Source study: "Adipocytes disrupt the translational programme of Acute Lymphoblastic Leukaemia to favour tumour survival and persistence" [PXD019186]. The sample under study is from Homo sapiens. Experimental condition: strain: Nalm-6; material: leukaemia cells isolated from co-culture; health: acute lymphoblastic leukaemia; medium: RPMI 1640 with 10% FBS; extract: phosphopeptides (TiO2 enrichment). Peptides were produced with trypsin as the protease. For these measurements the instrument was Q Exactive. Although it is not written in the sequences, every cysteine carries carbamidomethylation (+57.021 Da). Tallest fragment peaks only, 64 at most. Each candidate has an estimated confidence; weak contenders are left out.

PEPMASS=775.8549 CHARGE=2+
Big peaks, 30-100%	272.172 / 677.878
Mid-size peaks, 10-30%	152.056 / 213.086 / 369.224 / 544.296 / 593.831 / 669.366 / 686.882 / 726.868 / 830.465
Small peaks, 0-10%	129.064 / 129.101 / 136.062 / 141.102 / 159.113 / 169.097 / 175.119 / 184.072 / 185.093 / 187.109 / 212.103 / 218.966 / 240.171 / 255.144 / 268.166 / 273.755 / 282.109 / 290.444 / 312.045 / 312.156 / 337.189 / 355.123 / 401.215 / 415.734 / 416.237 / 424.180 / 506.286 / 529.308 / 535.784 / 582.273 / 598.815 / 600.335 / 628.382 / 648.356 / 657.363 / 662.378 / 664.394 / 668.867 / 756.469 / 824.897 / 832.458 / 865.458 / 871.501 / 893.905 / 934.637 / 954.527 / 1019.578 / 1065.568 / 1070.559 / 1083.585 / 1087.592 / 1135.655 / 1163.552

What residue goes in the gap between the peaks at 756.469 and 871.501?
They sit 115.032 apart, and that matches aspartate (D) (residue mass 115.027).

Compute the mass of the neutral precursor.
It is 1549.695 Da, since (m/z − 1.00728) × 2 gives that value.

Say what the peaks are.
175.12: y1
272.17: y2
401.22: y3
529.31: y4
628.38: y5
756.47: y6
871.50: y7
255.14: y2-NH3
1087.59: y9-H3PO4
544.30: y9-H3PO4++
593.83: y10-H3PO4++
169.10: b2-H3PO4
268.17: b3-H3PO4
726.87: parent-H3PO4++

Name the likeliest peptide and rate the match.
S[Phospho]VVS[Phospho]FDKVKEPR
Estimated probability: 99%
Competing matches: none found

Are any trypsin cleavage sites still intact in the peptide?
2, located after K7 and K9.

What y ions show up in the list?
y1, y2, y3, y4, y5, y6 and y7.

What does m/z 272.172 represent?
m/z 272.172 is identified as y2, representing the last 2 residues (PR), charge 1+.